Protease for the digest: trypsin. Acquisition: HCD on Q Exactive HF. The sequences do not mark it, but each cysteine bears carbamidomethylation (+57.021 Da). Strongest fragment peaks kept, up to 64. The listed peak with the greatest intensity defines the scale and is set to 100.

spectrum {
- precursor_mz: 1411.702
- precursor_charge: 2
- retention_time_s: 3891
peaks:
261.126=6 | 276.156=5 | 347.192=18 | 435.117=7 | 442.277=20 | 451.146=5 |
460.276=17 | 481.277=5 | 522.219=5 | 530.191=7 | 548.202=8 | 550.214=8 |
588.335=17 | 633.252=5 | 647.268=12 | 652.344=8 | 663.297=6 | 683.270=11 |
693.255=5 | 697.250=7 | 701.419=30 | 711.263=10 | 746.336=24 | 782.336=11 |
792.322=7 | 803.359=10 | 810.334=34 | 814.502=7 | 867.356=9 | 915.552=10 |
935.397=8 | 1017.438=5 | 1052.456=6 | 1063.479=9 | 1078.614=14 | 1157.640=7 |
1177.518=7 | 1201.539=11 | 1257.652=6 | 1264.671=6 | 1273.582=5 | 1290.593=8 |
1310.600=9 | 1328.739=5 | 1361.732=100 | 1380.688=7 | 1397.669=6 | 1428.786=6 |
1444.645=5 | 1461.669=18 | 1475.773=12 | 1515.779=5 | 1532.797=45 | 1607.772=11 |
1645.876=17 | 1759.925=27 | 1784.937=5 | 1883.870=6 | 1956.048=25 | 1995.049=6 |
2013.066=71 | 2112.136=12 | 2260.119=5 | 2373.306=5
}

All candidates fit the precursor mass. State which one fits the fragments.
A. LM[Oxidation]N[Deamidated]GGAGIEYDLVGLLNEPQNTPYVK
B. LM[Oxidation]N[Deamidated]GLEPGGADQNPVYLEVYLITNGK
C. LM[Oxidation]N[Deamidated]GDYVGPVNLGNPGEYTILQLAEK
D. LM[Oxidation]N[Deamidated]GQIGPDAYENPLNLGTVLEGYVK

The answer is C. The number of matched b and y ions is 1 for A, 1 for B, 26 for C and 4 for D.

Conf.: 95%
Assignments: y2 276.156, y3 347.192, y4 460.276, y5 588.335, y6 701.419, y7 814.502, y8 915.552, y9 1078.614, y11 1264.671, y12 1361.732, y13 1475.773, y14 1532.797, y15 1645.876, y16 1759.925, y18 1956.048, y19 2013.066, y20 2112.136, b2 261.126, b5 548.202, b6 711.263, b7 810.334, b8 867.356, b10 1063.479, b11 1177.518, b12 1290.593, b14 1461.669, y14-NH3 1515.779, y19-H2O 1995.049, b5-H2O 530.191, b6-CH4SO 647.268, b6-H2O 693.255, b7-CH4SO 746.336, b7-H2O 792.322, b8-CH4SO 803.359, b12-NH3 1273.582, b14-CH4SO 1397.669, b14-NH3 1444.645, a6 683.270, a7 782.336, int(M[Oxidation]N[Deamidated]GD) 435.117, int(N[Deamidated]GDY) 451.146, int(PVNLG) 481.277